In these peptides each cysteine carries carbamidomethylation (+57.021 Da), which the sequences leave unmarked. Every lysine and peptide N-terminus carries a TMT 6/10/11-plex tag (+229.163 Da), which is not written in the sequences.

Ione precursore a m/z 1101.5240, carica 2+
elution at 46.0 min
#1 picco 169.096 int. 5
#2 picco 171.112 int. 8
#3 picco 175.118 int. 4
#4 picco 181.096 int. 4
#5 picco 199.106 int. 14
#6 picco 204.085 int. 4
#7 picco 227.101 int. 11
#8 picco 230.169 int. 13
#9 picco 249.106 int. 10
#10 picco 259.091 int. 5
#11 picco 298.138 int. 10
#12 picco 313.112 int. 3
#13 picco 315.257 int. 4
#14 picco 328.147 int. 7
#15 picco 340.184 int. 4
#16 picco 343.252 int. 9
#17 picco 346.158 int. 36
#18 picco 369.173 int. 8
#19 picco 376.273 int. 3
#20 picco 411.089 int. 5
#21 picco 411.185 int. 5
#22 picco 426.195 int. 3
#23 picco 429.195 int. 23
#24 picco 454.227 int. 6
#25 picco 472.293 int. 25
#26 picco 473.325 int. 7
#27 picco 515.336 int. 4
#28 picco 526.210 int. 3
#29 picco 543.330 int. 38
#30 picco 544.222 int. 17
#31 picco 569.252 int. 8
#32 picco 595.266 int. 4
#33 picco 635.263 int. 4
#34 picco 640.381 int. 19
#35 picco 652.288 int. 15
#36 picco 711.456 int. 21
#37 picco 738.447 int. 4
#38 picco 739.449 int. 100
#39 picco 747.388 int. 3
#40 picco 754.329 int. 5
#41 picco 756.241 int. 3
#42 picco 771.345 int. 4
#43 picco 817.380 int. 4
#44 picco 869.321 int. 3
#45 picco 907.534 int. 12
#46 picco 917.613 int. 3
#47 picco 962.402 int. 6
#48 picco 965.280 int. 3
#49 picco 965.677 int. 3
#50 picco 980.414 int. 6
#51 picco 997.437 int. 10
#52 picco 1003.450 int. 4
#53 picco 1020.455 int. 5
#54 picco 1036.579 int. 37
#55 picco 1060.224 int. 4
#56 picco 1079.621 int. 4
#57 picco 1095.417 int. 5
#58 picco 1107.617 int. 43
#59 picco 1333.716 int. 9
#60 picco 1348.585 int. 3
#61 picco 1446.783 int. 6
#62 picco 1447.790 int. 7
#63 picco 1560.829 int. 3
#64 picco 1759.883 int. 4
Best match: LEAPVPAEAPELNDT(+79.97)PTE
Match confidence: confident, 99%
Other possibilities: none in contention
Modified residues: phosphorylation on T15
Error: -0.4 ppm
Explained intensity: 83%
Bonds covered: 13 of 17
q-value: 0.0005
From protein: Uncharacterized protein (LOC141377595, A0AC58H8P6)
Organism: Danio rerio
Precursor neutral mass: 2201.033 Da
Interpreted peaks:
- y2+, 249.11
- y3+, 346.16
- y6+, 756.24
- y7+, 869.32
- y9+, 1095.42
- b1+, 343.25
- b2+, 472.29
- b3+, 543.33
- b4+, 640.38
- b5+, 739.45
- b7+, 907.53
- b8+, 1036.58
- b9+, 1107.62
- b11+, 1333.72
- b12+, 1446.78
- b13+, 1560.83
- y3-H2O+, 328.15
- y4-H3PO4+, 429.20
- y5-H3PO4+, 544.22
- y7-H3PO4+, 771.35
- y9-H3PO4+, 997.44
- a1+, 315.26
- a3+, 515.34
- a5+, 711.46
- a9+, 1079.62
- internal AP, 169.10
- internal PT-CO, 171.11
- internal PT-H2O, 181.10
- internal PT, 199.11
- internal PE, 227.10
- internal EAP, 298.14
- internal PEL, 340.18
- internal PAEA, 369.17
- internal NDT(+79.97), 411.09
- internal PELN, 454.23
- internal PELND, 569.25
- internal PAEAPE, 595.27
- cleaved tag, 230.17
- b12+ isotope, 1447.79

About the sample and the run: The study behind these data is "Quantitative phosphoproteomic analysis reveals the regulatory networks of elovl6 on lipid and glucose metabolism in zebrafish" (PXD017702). Species: Danio rerio. The study asks how loss of the fatty acid elongase elovl6 rewires lipid and glucose metabolism in zebrafish liver. Livers of wild-type and elovl6 knockout fish (three fish pooled per sample, three samples per genotype) were analysed by transcriptomics, TMT proteomics and TMT phosphoproteomics. These runs are high-pH fractions of one TMT-labelled, phosphopeptide-enriched pool holding both genotypes. Sample conditions: material: liver; extract: IMAC phosphopeptide enrichment; tmt mix: wild type and elovl6 knockout livers. Enzymatic digestion was performed using trypsin. Acquisition details: instrument Q Exactive Plus, fragmentation HCD.